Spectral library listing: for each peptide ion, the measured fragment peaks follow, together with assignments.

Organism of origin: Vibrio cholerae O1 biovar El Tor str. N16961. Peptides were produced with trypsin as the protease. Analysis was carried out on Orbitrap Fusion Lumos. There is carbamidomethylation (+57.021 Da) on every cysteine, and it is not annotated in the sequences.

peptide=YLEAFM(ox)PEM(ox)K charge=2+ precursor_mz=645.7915
102.05[9] imm. E
110.07[17]
120.08[30] imm. F
129.10[27] y1-H2O+
130.09[10] y1-NH3+
136.08[89] imm. Y
147.11[18] y1+
175.12[22]
199.18[9]
200.14[15]
201.12[13]
210.13[9]
215.14[15] int. LE-CO
223.15[9]
228.13[12]
229.12[15]
243.14[12] int. LE
249.16[100] a2+
251.15[16]
254.15[10]
265.12[11]
277.15[30] b2+
294.15[10] y2+
406.20[10] b3+
428.25[9]
456.25[16] y4-CH4SO+
520.24[56] y4+
603.28[10] y5-CH4SO+
628.34[9]
667.28[12] y5+
748.38[9]
750.35[13] y6-CH4SO+
814.35[13] y6+
821.39[19] y7-CH4SO+
885.39[19] y7+
886.41[16]
950.43[38] y8-CH4SO+
1014.43[26] y8+
1039.55[15]
1063.52[22]
ID confidence: 99%

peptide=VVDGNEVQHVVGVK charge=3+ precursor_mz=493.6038
120.08[17]
129.10[23] y1-H2O+
130.09[14] y1-NH3+
147.11[28] y1+
171.15[100] a2+
173.13[12]
183.15[14]
186.12[14]
199.14[23] b2+
201.12[9]
204.13[9]
211.14[9]
287.10[11] int. DGN
303.20[24] y3+
402.27[19] y4+
416.14[16] int. DGNE
429.25[14]
501.34[10] y5+
537.75[11]
583.32[19] y11++
583.82[19] y11++ iso1
587.29[16]
597.34[20]
632.32[17] y12-NH3++
636.82[14]
638.40[18] y6+
640.38[11]
640.83[57] y12++
690.37[13] y13++
690.89[16]
691.40[11]
749.43[11] y7-NH3+
766.46[27] y7+
775.43[18]
780.33[9]
865.53[25] y8+
879.39[11]
978.46[10] b9+
1074.49[9]
1134.55[9]
ID confidence: 98%

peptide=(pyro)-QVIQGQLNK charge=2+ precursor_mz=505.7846
101.07[13] imm. Q
129.10[20] y1-H2O+
130.09[7] y1-NH3+
131.12[6]
147.11[16] y1+
183.11[16] a2+
186.09[12] int. QG
226.12[9]
242.15[25] int. IQ
244.09[4]
244.13[8] y2-NH3+
261.16[33] y2+
262.14[12]
296.20[11] a3+
297.12[16]
299.17[5] int. IQG
314.15[8] int. QGQ
324.19[20] b3+
335.19[17]
341.22[7] int. VIQ
344.19[5] y6++
365.18[4]
373.17[5]
374.24[21] y3+
383.22[5]
390.20[6]
400.74[7] y7++
410.20[5]
427.23[4] int. IQGQ
452.25[4] b4+
488.20[4]
502.30[4] y4+
509.27[5] b5+
542.30[6] y5-NH3+
559.32[100] y5+
653.33[5]
669.37[11]
670.35[49] y6-NH3+
687.38[45] y6+
800.46[8] y7+
ID confidence: 99%

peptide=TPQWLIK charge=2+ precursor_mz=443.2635
101.07[9] imm. Q
116.07[9]
120.08[12]
129.10[26] y1-H2O+
130.09[28] y1-NH3+
147.11[47] y1+
171.11[24] a2+
173.13[9]
175.12[14]
197.13[17]
198.12[7] int. PQ-CO
199.11[11] b2+
215.14[8]
216.10[9]
226.12[31] int. PQ
229.16[16]
260.20[24] y2+
300.17[10] int. WL
310.21[19]
315.14[7] int. QW
373.28[10] y3+
384.23[12] y6-NH3++
392.74[100] y6++
411.20[7]
412.20[24] int. PQW
428.23[12] int. QWL
497.29[8]
513.24[8] b4+
525.28[33] int. PQWL
530.33[10]
559.36[34] y4+
626.33[7] b5+
629.40[7]
638.37[8] int. PQWLI
642.43[11]
669.41[9]
670.40[21] y5-NH3+
686.42[8]
687.42[33] y5+
784.47[31] y6+
ID confidence: 99%

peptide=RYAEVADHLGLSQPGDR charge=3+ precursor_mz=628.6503
110.07[63] imm. H
129.10[15]
136.08[10] imm. Y
175.12[27] y1+
185.16[10]
186.09[20]
187.11[11]
187.14[17]
201.12[9] int. LS
215.14[9]
217.12[64]
285.16[11]
296.20[69]
314.21[37]
385.28[24]
413.28[36]
427.19[11] y4-NH3+
444.22[23] y4+
445.22[9]
457.73[27]
471.73[58] b8++
528.26[12] b9++
540.28[8] y10++
556.78[21] b10++
558.34[8]
573.29[9]
619.33[9]
622.98[16] prec-NH3+++
659.31[27] y6+
690.36[9] b6+
713.43[10]
759.37[10]
772.40[13] y7+
805.38[85] b7+
829.42[100] y8+
857.47[10]
874.50[23]
942.49[41] y9+
973.58[12]
1027.49[10]
ID confidence: 99%

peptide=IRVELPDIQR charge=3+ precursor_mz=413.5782
110.07[7]
118.09[26]
120.08[100]
129.10[8]
143.12[11]
147.11[6]
175.12[12] y1+
197.13[5]
200.14[20]
213.09[9]
248.11[9]
249.10[19]
253.17[6] b2-NH3+
265.16[26]
266.13[24]
270.19[6] b2+
275.17[6]
303.18[8] y2+
314.67[18] y5++
347.18[12]
348.17[19]
362.18[11]
365.19[54]
379.87[7]
416.26[26] y3+
422.72[6]
470.31[13] a4+
498.30[66] b4+
516.30[7]
531.29[36] y4+
543.30[14]
544.30[13]
561.31[20]
583.39[12] a5+
611.39[21] b5+
626.33[6]
628.34[29] y5+
697.36[5]
708.38[5]
844.43[7]
ID confidence: 99%